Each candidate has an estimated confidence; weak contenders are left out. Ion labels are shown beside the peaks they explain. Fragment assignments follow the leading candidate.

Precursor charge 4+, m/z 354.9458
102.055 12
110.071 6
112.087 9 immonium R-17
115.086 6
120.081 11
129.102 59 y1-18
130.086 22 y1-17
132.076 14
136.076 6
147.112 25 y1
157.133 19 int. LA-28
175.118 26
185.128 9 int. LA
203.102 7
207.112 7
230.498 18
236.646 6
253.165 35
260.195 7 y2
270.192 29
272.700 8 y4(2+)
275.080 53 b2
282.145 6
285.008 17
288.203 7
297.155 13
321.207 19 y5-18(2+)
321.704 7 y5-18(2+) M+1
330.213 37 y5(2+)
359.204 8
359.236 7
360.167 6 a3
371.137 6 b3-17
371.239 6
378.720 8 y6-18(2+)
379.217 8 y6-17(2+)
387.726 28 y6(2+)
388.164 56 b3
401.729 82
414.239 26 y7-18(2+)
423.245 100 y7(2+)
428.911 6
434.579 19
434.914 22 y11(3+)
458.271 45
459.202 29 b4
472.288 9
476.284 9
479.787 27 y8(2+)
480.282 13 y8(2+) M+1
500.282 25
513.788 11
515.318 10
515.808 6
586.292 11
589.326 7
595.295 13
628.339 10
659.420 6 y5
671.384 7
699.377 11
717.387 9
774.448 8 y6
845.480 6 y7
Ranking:
* NC[Carbamidomethyl]LALADDRKLK: 99%
Formula: C59H105N19O19S
Calculated mass: 1415.7555 Da
Protein: Core histone macro-H2A.1 (Macroh2a1, Q9QZQ8)
Protein positions: 293-304
Observed mass: 1415.754 Da
Residues whose order the peaks leave open: R9-K10

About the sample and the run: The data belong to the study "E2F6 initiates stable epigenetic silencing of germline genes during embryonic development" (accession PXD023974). The sample is from Mus musculus. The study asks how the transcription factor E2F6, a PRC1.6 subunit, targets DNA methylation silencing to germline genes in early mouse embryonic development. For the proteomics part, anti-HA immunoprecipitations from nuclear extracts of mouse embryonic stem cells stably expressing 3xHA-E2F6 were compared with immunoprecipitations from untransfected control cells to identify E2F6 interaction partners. Experimental condition: strain: E14TG2a embryonic stem cells; material: nuclear extract; genotype: 3xHA-E2F6 expressing; treatment: anti-HA immunoprecipitation. Note that the instrument was Q Exactive Plus.